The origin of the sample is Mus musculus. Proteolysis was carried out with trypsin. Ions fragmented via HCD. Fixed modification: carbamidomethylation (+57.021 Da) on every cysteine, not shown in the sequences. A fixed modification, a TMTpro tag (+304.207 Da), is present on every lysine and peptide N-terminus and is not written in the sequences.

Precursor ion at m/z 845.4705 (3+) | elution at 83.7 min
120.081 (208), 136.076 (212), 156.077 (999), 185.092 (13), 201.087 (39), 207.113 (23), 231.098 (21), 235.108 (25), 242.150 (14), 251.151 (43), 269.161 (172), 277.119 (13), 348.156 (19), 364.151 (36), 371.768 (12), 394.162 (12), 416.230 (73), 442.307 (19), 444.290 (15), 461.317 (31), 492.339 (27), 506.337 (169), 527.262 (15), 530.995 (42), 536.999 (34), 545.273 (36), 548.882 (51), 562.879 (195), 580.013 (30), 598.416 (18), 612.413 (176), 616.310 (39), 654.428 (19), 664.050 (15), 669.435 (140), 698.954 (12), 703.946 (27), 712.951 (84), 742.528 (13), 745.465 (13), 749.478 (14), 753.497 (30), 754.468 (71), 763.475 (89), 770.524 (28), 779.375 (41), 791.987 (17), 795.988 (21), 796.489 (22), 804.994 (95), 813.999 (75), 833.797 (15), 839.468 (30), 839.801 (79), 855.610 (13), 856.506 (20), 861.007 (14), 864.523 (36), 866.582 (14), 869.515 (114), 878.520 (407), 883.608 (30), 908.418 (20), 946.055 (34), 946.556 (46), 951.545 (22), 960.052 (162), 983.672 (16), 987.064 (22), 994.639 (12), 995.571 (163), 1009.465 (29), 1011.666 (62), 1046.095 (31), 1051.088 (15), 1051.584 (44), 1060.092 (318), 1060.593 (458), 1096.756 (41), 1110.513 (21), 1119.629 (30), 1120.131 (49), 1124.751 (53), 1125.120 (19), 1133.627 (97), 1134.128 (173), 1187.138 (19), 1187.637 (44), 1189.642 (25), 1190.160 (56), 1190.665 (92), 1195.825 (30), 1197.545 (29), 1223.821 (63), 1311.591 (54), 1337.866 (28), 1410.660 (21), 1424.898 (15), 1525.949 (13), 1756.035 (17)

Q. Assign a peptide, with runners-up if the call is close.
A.
  RPLVLQLVNSTTEYAEFLH 99%

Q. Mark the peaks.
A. 156.077 -> y1; 269.161 -> y2; 416.230 -> y3; 545.273 -> y4; 616.310 -> y5; 779.375 -> y6; 908.418 -> y7; 1009.465 -> y8; 1110.513 -> y9; 1197.545 -> y10; 1311.591 -> y11; 1410.660 -> y12; 461.317 -> b1; 770.524 -> b4; 883.608 -> b5; 442.307 -> b5^2; 1011.666 -> b6; 506.337 -> b6^2; 1124.751 -> b7; 562.879 -> b7^2; 1223.821 -> b8; 612.413 -> b8^2; 1337.866 -> b9; 669.435 -> b9^2; 1424.898 -> b10; 712.951 -> b10^2; 1525.949 -> b11; 763.475 -> b11^2; 813.999 -> b12^2; 1756.035 -> b13; 878.520 -> b13^2; 960.052 -> b14^2; 995.571 -> b15^2; 1060.092 -> b16^2; 1133.627 -> b17^2; 1190.160 -> b18^2; 251.151 -> y2-18; 527.262 -> y4-18; 654.428 -> b3-17; 753.497 -> b4-17; 866.582 -> b5-17; 994.639 -> b6-17; 703.946 -> b10-18^2; 754.468 -> b11-18^2; 804.994 -> b12-18^2; 869.515 -> b13-18^2; 951.545 -> b14-17^2; 987.064 -> b15-17^2; 1051.088 -> b16-18^2; 1051.584 -> b16-17^2; 1125.120 -> b17-17^2; 742.528 -> a4; 855.610 -> a5; 983.672 -> a6; 1096.756 -> a7; 1195.825 -> a8; 839.468 -> prec-18^3; 839.801 -> prec-17^3; 201.087 -> internal AE; 207.113 -> internal YA-28; 231.098 -> internal TE; 235.108 -> internal YA; 242.150 -> internal LQ; 277.119 -> internal EF; 348.156 -> internal AEF; 364.151 -> internal EYA; 394.162 -> internal TEY; 120.081 -> imm F; 136.076 -> imm Y; 1060.593 -> b16^2+i; 1134.128 -> b17^2+i; 1190.665 -> b18^2+i

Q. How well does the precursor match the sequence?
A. Since the calculated m/z is 845.4694, the error works out to +1.2 ppm.